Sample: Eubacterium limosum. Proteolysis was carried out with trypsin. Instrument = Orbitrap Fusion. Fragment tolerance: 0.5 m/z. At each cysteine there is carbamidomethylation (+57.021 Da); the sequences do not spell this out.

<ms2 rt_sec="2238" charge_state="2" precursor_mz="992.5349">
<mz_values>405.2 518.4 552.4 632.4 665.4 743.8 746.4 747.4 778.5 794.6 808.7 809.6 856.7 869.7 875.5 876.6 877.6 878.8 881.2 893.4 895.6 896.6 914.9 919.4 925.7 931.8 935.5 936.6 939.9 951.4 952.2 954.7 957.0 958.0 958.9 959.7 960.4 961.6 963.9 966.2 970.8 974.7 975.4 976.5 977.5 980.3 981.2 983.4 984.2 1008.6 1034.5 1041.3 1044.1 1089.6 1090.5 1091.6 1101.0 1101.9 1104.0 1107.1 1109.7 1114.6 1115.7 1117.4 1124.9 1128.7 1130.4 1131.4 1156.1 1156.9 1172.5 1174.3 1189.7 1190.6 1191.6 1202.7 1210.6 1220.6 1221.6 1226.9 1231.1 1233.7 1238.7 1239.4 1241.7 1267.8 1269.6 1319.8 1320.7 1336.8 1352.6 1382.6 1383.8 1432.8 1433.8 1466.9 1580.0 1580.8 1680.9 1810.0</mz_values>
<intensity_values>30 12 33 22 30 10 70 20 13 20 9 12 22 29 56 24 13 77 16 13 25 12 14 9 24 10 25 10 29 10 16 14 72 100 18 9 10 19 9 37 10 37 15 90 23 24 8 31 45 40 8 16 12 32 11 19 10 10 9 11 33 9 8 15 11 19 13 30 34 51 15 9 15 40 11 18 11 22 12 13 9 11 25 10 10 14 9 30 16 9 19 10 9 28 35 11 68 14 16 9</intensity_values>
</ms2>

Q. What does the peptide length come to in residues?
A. Peptide length = 17 residues.

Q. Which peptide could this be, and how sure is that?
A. LDPLIIETLTENNLTER - 0.99

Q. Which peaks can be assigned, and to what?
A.
405.2  y3
518.4  y4
552.4  b5
632.4  y5
665.4  b6
746.4  y6
747.4  y6 13C
794.6  b7
875.5  y7
876.6  y7 13C
878.8  y15++
895.6  b8
896.6  b8 13C
976.5  y8
977.5  y8 13C
983.4  parent-H2O++
1008.6  b9
1089.6  y9
1090.5  y9 13C
1091.6  b10-H2O
1109.7  b10
1190.6  y10
1191.6  y10 13C
1238.7  b11
1319.8  y11
1320.7  y11 13C
1432.8  y12
1466.9  b13
1580.0  b14
1580.8  b14 13C
1680.9  b15
1810.0  b16

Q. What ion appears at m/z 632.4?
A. Identity of m/z 632.4: y5 - the last 5 residues (NLTER), charge 1+.